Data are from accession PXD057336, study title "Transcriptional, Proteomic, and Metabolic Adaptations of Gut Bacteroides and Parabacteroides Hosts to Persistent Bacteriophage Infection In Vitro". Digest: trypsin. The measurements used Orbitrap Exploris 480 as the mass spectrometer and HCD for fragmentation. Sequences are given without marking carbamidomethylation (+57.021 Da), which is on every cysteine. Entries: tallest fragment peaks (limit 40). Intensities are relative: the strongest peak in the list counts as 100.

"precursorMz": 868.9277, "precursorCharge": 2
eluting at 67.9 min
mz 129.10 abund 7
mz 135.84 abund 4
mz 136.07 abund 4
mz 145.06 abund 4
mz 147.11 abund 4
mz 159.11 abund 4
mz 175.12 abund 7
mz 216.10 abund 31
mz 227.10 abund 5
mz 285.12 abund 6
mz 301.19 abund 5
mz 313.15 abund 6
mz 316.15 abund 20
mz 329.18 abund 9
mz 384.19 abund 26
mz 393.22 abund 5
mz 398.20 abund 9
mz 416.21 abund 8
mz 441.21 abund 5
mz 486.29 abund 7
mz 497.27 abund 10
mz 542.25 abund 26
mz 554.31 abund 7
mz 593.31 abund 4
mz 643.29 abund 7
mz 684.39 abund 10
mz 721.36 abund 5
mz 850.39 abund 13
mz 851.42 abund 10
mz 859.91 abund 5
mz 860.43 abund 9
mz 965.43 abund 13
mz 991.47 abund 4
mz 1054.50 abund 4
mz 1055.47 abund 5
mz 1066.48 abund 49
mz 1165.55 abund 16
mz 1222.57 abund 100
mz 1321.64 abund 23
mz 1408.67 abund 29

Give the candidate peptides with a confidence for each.
SGALSVGVTDEQAEFAR (very strong, 99%)

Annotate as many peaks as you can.
b(2): 145.06
y(1): 175.12
b(3): 216.10
a(4): 301.19
internal VTD: 316.15
b(4): 329.18
y(3): 393.22
b(5)-H2O: 398.20
b(5): 416.21
b(6)-H2O: 497.27
y(5): 593.31
y(6): 721.36
parent-H2O++: 859.91
y(8): 965.43
y(9): 1066.48
y(10): 1165.55
y(11): 1222.57
y(12): 1321.64
y(13): 1408.67

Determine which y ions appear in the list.
y1, y3, y5, y6, y8, y9, y10, y11, y12 and y13.